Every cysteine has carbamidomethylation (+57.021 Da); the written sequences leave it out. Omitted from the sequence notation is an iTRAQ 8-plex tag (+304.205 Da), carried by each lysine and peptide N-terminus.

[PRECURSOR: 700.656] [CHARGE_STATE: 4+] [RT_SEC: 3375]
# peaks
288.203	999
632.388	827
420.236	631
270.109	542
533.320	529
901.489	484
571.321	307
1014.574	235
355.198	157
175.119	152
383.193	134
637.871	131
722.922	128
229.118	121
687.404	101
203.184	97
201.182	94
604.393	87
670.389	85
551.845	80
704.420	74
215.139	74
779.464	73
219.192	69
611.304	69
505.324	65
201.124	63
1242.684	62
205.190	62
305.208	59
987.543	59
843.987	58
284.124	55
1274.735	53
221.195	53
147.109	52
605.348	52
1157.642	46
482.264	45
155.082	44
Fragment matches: 155.082 = internal-PG | 175.119 = y1 | 201.124 = internal-DI-CO | 229.118 = internal-DI | 270.109 = internal-PGD | 284.124 = internal-PAD | 288.203 = y2 | 383.193 = internal-PGDI | 420.236 = b1 | 505.324 = a2 | 533.320 = b2 | 551.845 = y7^2+ | 571.321 = y5 | 604.393 = a3 | 611.304 = internal-PGDIVE | 632.388 = b3 | 637.871 = y9^2+ | 670.389 = y6 | 687.404 = y10^2+ | 704.420 = internal-VGDK | 722.922 = y11^2+ | 779.464 = y12^2+ | 843.987 = y13^2+ | 901.489 = b6 | 1014.574 = b7 | 1242.684 = b9 | 1274.735 = y9
Possible sequences:
1. DIVPGDIVEIAVGDKVPADIR (almost certain)
Theoretical neutral mass: 2798.6003 Da
Share of listed intensity explained: 87%
Neutral mass: 2798.595 Da
Residues the ladder does not order: P4-D6, G13-D14, P17-D19

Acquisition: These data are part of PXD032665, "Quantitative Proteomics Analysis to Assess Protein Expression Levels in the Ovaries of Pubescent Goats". Organism of origin: Capra hircus. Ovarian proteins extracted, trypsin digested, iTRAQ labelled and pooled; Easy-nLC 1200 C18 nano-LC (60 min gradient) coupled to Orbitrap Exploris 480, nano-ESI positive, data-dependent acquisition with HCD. Experimental condition: strain: Anhui white goat; material: ovary; itraq mix: prepubertal and pubertal ovaries. Protein digestion was performed with trypsin.